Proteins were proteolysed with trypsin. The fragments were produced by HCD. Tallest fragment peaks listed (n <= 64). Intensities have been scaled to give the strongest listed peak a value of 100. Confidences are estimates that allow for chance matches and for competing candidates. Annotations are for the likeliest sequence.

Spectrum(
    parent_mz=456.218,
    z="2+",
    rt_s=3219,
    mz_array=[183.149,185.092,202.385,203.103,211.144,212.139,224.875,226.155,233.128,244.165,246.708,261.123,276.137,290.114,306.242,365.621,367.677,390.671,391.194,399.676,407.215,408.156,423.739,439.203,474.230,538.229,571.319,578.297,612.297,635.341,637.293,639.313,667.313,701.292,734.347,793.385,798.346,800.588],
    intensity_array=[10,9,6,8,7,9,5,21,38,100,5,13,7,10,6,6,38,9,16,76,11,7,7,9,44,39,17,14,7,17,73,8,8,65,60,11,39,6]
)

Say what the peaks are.
391.194: y3; 538.229: y4; 701.292: y5; 798.346: y6; 399.676: y6²⁺; 211.144: b2; 474.230: y4-CH4SO; 637.293: y5-CH4SO; 734.347: y6-CH4SO; 367.677: y6-CH4SO²⁺; 390.671: y6-H2O²⁺; 183.149: a2; 408.156: int PYM[+15.9949]

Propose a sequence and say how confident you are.
IPYM[+15.9949]TDR (99%)

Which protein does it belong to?
DNA-directed RNA polymerase subunit beta (rpoB, Q8KG15), residues 129 to 135.

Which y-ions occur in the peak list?
y3, y4, y5 and y6.

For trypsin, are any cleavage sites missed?
No missed sites.

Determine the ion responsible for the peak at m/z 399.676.
Identity of m/z 399.676: y6²⁺ - the last 6 residues (PYMTDR), charge 2+.